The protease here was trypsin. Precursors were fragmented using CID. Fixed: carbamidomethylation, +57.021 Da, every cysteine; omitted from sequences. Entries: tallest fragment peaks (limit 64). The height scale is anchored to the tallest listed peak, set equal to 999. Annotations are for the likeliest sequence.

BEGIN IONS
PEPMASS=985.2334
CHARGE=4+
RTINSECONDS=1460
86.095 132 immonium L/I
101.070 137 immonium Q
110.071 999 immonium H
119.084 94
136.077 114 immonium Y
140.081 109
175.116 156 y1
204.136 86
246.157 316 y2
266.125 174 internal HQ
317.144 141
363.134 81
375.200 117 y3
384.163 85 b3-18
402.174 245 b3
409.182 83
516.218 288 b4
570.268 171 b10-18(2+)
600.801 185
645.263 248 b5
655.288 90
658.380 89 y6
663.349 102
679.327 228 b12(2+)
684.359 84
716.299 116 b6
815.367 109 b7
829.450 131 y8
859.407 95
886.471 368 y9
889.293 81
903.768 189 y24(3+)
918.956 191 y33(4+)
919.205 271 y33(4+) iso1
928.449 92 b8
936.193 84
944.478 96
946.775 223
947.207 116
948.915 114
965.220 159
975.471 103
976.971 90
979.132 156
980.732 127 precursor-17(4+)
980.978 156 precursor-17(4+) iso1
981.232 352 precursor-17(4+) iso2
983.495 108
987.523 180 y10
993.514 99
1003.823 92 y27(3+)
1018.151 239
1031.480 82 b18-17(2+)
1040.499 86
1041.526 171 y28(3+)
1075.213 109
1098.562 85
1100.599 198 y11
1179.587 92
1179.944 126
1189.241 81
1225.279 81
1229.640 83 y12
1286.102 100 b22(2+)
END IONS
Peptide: YTHNEAVITQAEVEEVHQFTPFHEITGGNAIVEAR with an M+1 precursor
Estimated confidence: leaning
Runners-up: YTHNEAVITQAEVEEVHQ[+0.9840]FTPFHEITGGNAIVEAR (doubtful)